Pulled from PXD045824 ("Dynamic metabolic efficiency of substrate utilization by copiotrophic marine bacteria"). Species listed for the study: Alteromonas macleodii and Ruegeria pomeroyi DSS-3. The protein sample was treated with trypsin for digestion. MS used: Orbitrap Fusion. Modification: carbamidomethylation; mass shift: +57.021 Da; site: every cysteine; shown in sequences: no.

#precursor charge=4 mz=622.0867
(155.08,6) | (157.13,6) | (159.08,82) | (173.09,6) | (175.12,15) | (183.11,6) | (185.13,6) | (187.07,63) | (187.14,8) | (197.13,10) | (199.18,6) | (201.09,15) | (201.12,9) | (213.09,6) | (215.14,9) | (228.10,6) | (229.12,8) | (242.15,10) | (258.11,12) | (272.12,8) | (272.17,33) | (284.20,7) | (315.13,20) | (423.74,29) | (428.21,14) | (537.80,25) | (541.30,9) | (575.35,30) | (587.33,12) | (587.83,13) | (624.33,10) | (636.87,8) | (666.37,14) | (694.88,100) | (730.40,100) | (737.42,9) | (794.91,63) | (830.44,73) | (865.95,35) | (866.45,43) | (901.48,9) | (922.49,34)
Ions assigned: y1 +R (175.12); y5 (575.35); y7^2 +RD (423.74); y9^2 +ID (537.80); y10^2 +V (587.33); y12^2 +SA (666.37); y13^2 +G (694.88); y14^2 +A (730.40); y15^2 +E (794.91); y16^2 +A (830.44); y17^2 +A (865.95); y18^2 +L (922.49); b2 +DA (187.07); b3 +A (258.11); b4 +G (315.13); b5 +L (428.21); b6 +L (541.30); b7-H2O (624.33); b8-H2O (737.42); a2 (159.08); int LA-CO (157.13); int AE-CO (173.09); int SL-H2O (183.11); int LA (185.13); int LT-CO (187.14); int LT-H2O (197.13); int AE (201.09); int SL (201.12); int LT (215.14); int ID (229.12); int AGL (242.15); int AAE (272.12); int GLL (284.20); y10^2 13C (587.83); y17^2 13C (866.45)
Best hit: DAAGLLTLAAEAGSAVIDRDSLISR
Posterior probability: 0.99
Alternatives: none found
Mods: none | Precursor error: -0.3 ppm | Bond coverage: 17 of 24 | Source protein: PAN domain protein (SPO0133, Q5LWT4) | Location: 1559-1583 | Taxon: Ruegeria pomeroyi | Measured neutral mass: 2484.318 Da